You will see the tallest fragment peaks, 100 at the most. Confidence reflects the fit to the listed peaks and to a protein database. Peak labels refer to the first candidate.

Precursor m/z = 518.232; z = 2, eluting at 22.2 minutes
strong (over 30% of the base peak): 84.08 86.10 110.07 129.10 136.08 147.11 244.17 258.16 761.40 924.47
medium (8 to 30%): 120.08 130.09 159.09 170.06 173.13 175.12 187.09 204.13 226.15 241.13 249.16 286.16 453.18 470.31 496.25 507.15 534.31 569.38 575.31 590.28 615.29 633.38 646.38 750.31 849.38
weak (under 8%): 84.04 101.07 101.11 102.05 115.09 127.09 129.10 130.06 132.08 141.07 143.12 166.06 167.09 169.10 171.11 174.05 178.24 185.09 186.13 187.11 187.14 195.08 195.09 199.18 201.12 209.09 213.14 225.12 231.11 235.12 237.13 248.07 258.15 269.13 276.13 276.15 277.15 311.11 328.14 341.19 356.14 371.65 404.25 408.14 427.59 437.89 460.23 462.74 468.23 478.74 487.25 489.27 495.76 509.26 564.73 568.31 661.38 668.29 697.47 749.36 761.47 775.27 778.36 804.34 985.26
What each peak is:
y1+	147.11
y2+	244.17
y6+	590.28
y7+	750.31
y8+	849.38
b2+	286.16
y1-H2O+	129.10
y1-NH3+	130.09
y2-H2O+	226.15
a2+	258.16
imm(K-NH3)	84.08
imm(K)	101.11
imm(W)	159.09
Possible identities:
1) WVC[+57.0215]SSGDPK | near certain
Elemental formula: C44H66N12O15S; Monoisotopic mass: 1034.4491 Da; From protein: Urocanate hydratase (hutU, A0A2A6EE48); Protein positions: 443-451; Protein's organism: Prevotella intermedia; Neutral mass: 1034.449 Da; Order taken from the database: S4-D7

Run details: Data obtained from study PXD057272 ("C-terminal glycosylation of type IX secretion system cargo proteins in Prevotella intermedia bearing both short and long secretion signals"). The sample comes from Prevotella intermedia ATCC 25611 = DSM 20706. Recorded for this sample: strain: ATCC 25611; medium: brain-heart infusion and tryptic soy broth with hemin, vitamin K and cysteine; time: 24 h growth. The enzyme used for digestion was trypsin. Run on Orbitrap Fusion Lumos.